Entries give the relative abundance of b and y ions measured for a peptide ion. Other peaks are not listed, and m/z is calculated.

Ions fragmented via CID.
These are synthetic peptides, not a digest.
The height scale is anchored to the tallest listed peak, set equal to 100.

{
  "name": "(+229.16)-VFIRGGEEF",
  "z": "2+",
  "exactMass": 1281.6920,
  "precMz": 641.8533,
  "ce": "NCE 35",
  "mass_to_charge": [1117.620,988.578,954.468,807.400,745.492,694.315,589.391,559.314,538.214,494.793,481.193,477.738,476.307,430.271,401.760,373.250,329.239],
  "I": [3.0,3.0,48.0,11.0,3.0,7.0,22.0,100.0,2.0,65.0,20.0,4.0,14.0,5.0,2.0,20.0,19.0],
  "ann": ["b8","b7","y8","y7","b4","y6","b3","b8 2+","y5","b7 2+","y4","y8 2+","b2","b6 2+","b5 2+","b4 2+","b1"]
}

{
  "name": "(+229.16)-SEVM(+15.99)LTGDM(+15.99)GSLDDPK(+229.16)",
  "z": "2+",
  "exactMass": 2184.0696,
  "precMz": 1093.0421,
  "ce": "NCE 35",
  "mass_to_charge": [1712.756,1597.729,1493.735,1482.702,1380.651,1279.604,1225.564,1107.555,1078.529,963.502,960.520,906.480,903.498,816.466,805.433,703.382,692.349,588.355,545.313,473.328,446.245,376.276],
  "I": [39.0,10.0,1.0,1.0,3.0,3.0,1.0,6.0,8.0,1.0,2.0,4.0,1.0,1.0,3.0,2.0,3.0,10.0,4.0,100.0,3.0,5.0],
  "ann": ["b14","b13","y12","b12","y11","y10","b9","y8","b8","b7","y7","b6","y6","y5","b5","y4","b4","y3","b3","y2","b2","y1"]
}

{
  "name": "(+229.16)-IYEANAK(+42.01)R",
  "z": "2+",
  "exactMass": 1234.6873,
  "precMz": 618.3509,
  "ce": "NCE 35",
  "mass_to_charge": [1061.583,893.448,891.477,820.440,730.384,706.397,635.360,601.342,531.295,530.305,506.318,447.227,416.262,345.224,343.254,175.119],
  "I": [33.0,100.0,37.0,28.0,26.0,14.0,42.0,57.0,4.0,8.0,20.0,2.0,5.0,5.0,36.0,3.0],
  "ann": ["b7","y7","b6","b5","y6","b4","b3","y5","b7 2+","y4","b2","y7 2+","y3","y2","b1","y1"]
}

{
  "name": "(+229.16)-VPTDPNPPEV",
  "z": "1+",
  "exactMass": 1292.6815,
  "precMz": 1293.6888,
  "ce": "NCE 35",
  "mass_to_charge": [1176.610,965.457,950.514,853.462,767.357,652.330,642.366,527.339,441.234],
  "I": [11.0,41.0,4.0,33.0,3.0,12.0,100.0,2.0,16.0],
  "ann": ["b9","y9","b7","b6","y7","y6","b4","b3","y4"]
}

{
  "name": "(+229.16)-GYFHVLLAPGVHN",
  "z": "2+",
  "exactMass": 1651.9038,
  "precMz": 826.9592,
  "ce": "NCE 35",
  "mass_to_charge": [1383.799,1284.730,1227.709,1203.663,1130.656,1059.619,1056.595,946.535,919.536,833.451,760.932,734.382,707.383,692.403,683.867,642.869,614.358,602.335,597.323,594.299,565.832,530.313,528.801,523.262,473.771,460.272,450.255,426.210,369.188,270.120],
  "I": [17.0,2.0,1.0,2.0,100.0,48.0,3.0,25.0,3.0,15.0,76.0,19.0,7.0,10.0,2.0,10.0,1.0,1.0,7.0,18.0,15.0,12.0,2.0,52.0,9.0,2.0,3.0,3.0,2.0,8.0],
  "ann": ["b11","b10","b9","y11","b8","b7","y10","b6","y9","b5","b12 2+","b4","y7","b11 2+","y12 2+","b10 2+","b9 2+","y11 2+","b3","y6","b8 2+","b7 2+","y10 2+","y5","b6 2+","y9 2+","b2","y4","y3","y2"]
}

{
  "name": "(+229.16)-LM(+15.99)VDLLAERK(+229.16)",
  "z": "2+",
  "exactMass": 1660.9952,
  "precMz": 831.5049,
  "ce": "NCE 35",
  "mass_to_charge": [1286.734,1130.633,958.625,704.385,532.377,479.816,376.276],
  "I": [28.6,14.3,100.0,71.4,42.8,28.6,28.6],
  "ann": ["b9","b8","y6","b4","y2","y6 2+","y1"]
}